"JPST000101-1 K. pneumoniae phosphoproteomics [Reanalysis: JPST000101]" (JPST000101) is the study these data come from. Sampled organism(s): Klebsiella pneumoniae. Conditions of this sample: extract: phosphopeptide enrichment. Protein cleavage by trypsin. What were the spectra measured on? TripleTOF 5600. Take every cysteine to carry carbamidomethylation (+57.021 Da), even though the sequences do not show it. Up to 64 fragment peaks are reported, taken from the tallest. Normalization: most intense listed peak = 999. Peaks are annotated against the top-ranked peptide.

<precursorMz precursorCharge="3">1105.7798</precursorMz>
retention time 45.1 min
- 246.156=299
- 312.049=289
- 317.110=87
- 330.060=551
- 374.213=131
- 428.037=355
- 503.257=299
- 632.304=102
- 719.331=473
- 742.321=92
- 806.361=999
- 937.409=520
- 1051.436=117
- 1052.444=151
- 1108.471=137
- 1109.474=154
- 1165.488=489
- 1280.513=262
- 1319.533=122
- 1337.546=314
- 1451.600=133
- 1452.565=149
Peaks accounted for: 246.16 y(2) +AR, 374.21 y(3) +Q, 503.26 y(4) +E, 632.30 y(5) +E, 719.33 y(6) +S, 806.36 y(7) +S, 937.41 y(8) +M, 1051.44 y(9) +N, 1108.47 y(10) +G, 1165.49 y(11) +G, 1280.51 y(12) +N(deam), 1337.55 y(13) +G, 1451.60 y(14) +N, 1319.53 y(13)-H2O, 317.11 int(SND), 1052.44 y(9) M+1, 1109.47 y(10) M+1
Sequence: NASNDQSGEGMLGAGTGMDANGN(deam)GGNMSSEEQAR
Reliability: highly likely
Modifications: deamidation on N23
Elemental formula: C124H199N43O58S3
Monoisotopic mass: 3314.3106 Da
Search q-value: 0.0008
Neutral mass: 3314.318 Da
Order not shown by the fragments: N1-A20, A33-R34